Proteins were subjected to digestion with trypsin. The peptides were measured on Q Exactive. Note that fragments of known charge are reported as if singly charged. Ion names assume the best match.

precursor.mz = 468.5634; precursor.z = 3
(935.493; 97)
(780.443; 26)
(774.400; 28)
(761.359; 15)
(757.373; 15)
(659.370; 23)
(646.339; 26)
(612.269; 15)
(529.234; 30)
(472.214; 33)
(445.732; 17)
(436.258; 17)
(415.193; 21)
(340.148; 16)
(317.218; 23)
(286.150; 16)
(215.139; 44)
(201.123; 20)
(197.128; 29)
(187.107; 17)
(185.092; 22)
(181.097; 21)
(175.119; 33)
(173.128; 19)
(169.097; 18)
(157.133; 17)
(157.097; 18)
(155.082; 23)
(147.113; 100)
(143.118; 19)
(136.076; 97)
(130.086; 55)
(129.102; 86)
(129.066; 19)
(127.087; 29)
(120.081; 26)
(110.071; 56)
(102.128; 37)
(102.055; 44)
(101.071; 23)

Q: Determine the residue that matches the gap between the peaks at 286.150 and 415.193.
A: Gap 129.043: glutamate (E), residue mass 129.043.

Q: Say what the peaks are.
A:
147.113 → y1 +K
317.218 → y3 +GI
659.370 → y6 +ENV
774.400 → y7 +D
286.150 → b2 +RE
415.193 → b3 +E
529.234 → b4 +N
129.102 → y1-H2O
130.086 → y1-NH3
757.373 → y7-NH3
612.269 → b5-H2O
102.055 → immonium E

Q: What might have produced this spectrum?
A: REENTDENVGIK
Conf.: 99%